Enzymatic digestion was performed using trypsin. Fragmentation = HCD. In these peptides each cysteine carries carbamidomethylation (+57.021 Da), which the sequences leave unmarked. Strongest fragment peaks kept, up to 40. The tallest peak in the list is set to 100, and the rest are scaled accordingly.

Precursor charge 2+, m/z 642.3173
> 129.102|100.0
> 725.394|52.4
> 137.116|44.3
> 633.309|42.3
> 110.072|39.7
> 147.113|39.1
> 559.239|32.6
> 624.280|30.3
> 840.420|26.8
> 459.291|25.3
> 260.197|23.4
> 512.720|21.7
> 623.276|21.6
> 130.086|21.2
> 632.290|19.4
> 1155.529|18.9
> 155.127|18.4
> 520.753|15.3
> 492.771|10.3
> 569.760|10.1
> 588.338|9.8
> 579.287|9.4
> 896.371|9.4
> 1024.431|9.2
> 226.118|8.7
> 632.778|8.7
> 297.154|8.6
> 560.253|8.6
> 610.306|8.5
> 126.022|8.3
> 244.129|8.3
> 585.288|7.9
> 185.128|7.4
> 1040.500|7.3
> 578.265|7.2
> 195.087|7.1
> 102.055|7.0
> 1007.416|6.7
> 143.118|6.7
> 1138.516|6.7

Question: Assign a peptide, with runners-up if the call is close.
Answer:
#1 KDAEN[Deamidated]HEAQLK 0.99

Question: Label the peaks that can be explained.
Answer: 102.055 (immonium E) | 110.072 (immonium H) | 129.102 (y_1-H2O) | 130.086 (y_1-NH3) | 147.113 (y_1) | 226.118 (b_2-H2O) | 244.129 (b_2) | 260.197 (y_2) | 297.154 (b_3-H2O) | 459.291 (y_4) | 512.720 (b_9 2+) | 520.753 (y_9 2+) | 559.239 (b_5) | 560.253 (b_10-H2O 2+) | 569.760 (y_10-NH3 2+) | 578.265 (y_10 2+) | 588.338 (y_5) | 633.309 (prec-H2O 2+) | 725.394 (y_6) | 840.420 (y_7) | 896.371 (b_8) | 1007.416 (b_9-NH3) | 1024.431 (b_9) | 1040.500 (y_9) | 1155.529 (y_10)

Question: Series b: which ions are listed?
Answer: b2, b5, b8 and b9.

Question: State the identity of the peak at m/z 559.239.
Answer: mz=559.239; ion=b_5; description=the first 5 residues (KDAEN), charge 1+

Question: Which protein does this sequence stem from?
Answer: Nuclear migration protein nudC (NUDC, Q9Y266), residues 123 to 133.

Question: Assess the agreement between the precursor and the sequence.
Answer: The m/z should be 642.3149 in theory, so the error is +3.7 ppm.